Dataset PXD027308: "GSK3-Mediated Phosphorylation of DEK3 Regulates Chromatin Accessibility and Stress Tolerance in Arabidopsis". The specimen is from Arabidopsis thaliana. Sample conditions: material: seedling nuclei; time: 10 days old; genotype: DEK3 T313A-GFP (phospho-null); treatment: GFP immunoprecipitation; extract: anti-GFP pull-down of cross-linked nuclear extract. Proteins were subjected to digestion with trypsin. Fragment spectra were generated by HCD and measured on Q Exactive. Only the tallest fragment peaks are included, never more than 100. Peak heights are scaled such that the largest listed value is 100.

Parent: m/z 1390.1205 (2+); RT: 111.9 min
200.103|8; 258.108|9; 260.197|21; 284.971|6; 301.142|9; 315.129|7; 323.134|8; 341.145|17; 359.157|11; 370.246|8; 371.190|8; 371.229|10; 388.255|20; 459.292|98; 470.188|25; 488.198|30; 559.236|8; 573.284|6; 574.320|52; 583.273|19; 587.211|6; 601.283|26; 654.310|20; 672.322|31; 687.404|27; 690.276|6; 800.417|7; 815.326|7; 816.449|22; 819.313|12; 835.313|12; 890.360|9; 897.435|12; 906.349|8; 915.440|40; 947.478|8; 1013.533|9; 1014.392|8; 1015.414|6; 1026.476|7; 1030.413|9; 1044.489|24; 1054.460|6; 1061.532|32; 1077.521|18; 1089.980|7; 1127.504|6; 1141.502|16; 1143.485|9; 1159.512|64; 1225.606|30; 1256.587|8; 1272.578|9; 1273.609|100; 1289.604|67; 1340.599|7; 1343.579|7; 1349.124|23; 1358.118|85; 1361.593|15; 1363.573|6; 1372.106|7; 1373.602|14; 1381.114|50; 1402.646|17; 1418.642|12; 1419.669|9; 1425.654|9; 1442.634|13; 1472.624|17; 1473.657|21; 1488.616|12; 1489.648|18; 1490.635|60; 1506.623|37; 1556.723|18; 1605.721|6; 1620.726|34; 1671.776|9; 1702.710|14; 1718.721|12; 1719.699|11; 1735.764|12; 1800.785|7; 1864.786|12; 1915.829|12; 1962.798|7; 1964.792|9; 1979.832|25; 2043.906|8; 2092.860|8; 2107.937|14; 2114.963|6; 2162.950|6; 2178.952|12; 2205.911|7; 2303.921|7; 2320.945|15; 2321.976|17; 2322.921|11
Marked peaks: 459.292 = y4 | 1358.118 = prec-64(2+) | 1289.604 = y11 | 1159.512 = b10 | 1490.635 = b13 | 574.320 = y5 | 1381.114 = prec-18(2+) | 915.440 = b8 | 1620.726 = y14 | 672.322 = b6 | 1225.606 = y11-64 | 488.198 = b4 | 687.404 = y6 | 601.283 = b5 | 1979.832 = y17 | 470.188 = b4-18 | 1044.489 = b9 | 816.449 = y7 | 260.197 = y2 | 654.310 = b6-18 | 388.255 = y3 | 583.273 = b5-18 | 1556.723 = y14-64 | 1077.521 = y9 | 1472.624 = b13-18 | 341.145 = b3-18 | 1141.502 = b10-18 | 2320.945 = b20 | 1361.593 = b12 | 1702.710 = b15 | 2107.937 = y18 | 2178.952 = y19 | 1864.786 = y16 | 1718.721 = y15-17 | 1735.764 = y15 | 897.435 = b8-18 | 1915.829 = y17-64 | 1418.642 = y12 | 359.157 = b3 | 371.229 = y3-17 | 258.108 = int. QE | 1013.533 = y9-64 | 1272.578 = y11-17 | 200.103 = int. AQ | 370.246 = y3-18 | 2043.906 = y18-64 | 371.190 = int. QEL | 1800.785 = y16-64 | 1026.476 = b9-18 | 800.417 = b7 | 1343.579 = b12-18 | 1089.980 = y19(2+) | 2303.921 = b20-17 | 1962.798 = y17-17 | 315.129 = int. DAQ | 2205.911 = b19 | 1054.460 = y18(2+) | 573.284 = a5 | 2114.963 = y19-64
Putative peptide: ETQELAKDEDMAEPDNM[Oxidation]EIDAQIK 99%
Mass error: +1.9 ppm